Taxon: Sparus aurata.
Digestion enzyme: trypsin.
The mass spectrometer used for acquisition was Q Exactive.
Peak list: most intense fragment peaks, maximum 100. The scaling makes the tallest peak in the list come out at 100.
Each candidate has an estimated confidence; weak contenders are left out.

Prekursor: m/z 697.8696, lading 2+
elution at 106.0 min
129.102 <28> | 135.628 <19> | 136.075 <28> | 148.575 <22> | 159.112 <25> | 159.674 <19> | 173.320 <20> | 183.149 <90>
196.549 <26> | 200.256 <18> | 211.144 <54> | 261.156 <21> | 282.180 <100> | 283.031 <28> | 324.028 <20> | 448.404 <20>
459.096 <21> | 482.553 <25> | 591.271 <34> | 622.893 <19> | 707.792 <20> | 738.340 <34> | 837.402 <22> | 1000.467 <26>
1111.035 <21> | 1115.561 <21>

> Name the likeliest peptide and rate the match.
PLALYVFSQDNK
Reliability: 0.99

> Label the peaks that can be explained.
282.180 → b3
183.149 → a2
211.144 → b2
591.271 → y5
738.340 → y6
129.102 → y1-H2O
136.075 → immonium Y
1000.467 → y8
837.402 → y7
261.156 → y2